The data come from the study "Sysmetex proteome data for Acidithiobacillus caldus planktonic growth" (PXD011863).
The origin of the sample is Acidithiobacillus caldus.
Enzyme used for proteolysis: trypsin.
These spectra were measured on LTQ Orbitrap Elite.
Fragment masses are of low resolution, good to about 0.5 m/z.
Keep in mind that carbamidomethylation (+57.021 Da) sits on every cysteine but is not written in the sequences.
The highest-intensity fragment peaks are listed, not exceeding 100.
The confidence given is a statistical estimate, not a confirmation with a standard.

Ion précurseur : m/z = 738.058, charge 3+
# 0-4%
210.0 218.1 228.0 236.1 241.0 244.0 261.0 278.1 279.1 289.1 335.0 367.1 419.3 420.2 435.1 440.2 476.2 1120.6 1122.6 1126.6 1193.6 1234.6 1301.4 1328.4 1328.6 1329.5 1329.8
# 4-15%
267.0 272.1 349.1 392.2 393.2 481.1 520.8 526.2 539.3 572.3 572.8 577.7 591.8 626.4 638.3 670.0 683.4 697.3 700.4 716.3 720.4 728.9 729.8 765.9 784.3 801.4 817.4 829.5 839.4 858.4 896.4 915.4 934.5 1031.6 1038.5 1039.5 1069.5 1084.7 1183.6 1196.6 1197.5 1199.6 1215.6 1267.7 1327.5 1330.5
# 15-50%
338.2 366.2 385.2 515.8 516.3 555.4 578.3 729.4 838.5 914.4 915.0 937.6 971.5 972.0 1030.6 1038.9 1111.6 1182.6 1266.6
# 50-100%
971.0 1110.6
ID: MTLPFAHAAELPSYQGILPR
P(correct): 0.90
Not ruled out: none
PTMs: none | Elemental formula: C102H158N26O27S | Matched intensity: 26% | Bond coverage: 7 of 19 | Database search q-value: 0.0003 | Organism: Acidithiobacillus caldus | Precursor neutral mass: 2211.152 Da | Residues whose order the peaks leave open: M1-E10, P12-Y14, P19-R20
Peak annotations: 272.1 is y2 | 385.2 is y3 | 515.8 is y9²⁺ | 555.4 is y5 | 572.8 is y10²⁺ | 591.8 is b11²⁺ | 683.4 is y6 | 829.5 is b15²⁺ or y7-NH3 | 858.4 is b16²⁺ | 915.0 is b17²⁺ | 971.0 is b18²⁺ | 1030.6 is y9 | 1031.6 is y9 iso1 | 1069.5 is b10 | 1182.6 is b11 | 1183.6 is b11 iso1